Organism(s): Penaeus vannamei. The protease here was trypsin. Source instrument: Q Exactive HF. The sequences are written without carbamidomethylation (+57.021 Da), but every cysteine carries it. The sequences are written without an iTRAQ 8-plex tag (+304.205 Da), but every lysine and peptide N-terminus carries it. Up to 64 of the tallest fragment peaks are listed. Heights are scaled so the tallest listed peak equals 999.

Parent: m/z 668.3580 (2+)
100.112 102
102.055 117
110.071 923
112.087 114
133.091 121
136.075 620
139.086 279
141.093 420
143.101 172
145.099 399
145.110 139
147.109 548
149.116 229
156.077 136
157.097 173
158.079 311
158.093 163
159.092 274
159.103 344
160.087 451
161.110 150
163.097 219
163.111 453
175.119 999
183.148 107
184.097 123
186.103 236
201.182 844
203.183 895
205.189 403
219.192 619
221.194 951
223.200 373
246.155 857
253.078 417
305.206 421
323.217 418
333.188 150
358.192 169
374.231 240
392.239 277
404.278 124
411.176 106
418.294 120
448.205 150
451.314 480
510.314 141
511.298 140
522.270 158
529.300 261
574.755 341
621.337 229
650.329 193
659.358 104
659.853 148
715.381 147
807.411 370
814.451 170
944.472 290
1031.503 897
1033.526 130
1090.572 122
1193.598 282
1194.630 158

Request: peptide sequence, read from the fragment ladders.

The precursor sits at m/z 668.3580 with charge 2+, so the neutral mass is 1334.701 Da.

y ladder as read from the C-terminus, with water plus a proton (19.018) as the base:
y1 175.119: +156.101 = R
y2 246.155: +71.036 = A
y4 522.270: +276.115 = a gap, perhaps E + F
y5 621.337: +99.067 = V
y6 807.411: +186.074 = W
y7 944.472: +137.061 = H
From the last y ion up to MH+: 391.24 = S with the terminal +304.21

b fragments, read from the N-terminus, starting with one proton (1.007):
b1 392.239: +391.232 = S with the terminal +304.21
b2 529.300: +137.061 = H
b3 715.381: +186.081 = W
b4 814.451: +99.070 = V
b6 1090.572: +276.121 = a gap, perhaps E + F
Mass difference, last b ion to MH+ minus H2O: 227.13 = a gap, perhaps A + R, or L/I + N, or Q + V

Putting the steps together: SHWV[276.121 Da]AR. This is not a full sequence.

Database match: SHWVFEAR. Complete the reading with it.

- FE: calculated 276.111, observed 276.121
Calculated mass 1334.704 Da; observed 1334.701 Da.

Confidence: secure
Peak assignments: 175.119 -> y(1) +R, 246.155 -> y(2) +A, 522.270 -> y(4) +FE, 621.337 -> y(5) +V, 807.411 -> y(6) +W, 944.472 -> y(7) +H, 392.239 -> b(1) +S, 529.300 -> b(2) +H, 715.381 -> b(3) +W, 814.451 -> b(4) +V, 1090.572 -> b(6) +FE, 158.093 -> y(1)-NH3, 511.298 -> b(2)-H2O, 659.358 -> p-H2O++, 659.853 -> p-NH3++, 102.055 -> imm. E, 110.071 -> imm. H, 112.087 -> imm. R-NH3, 159.092 -> imm. W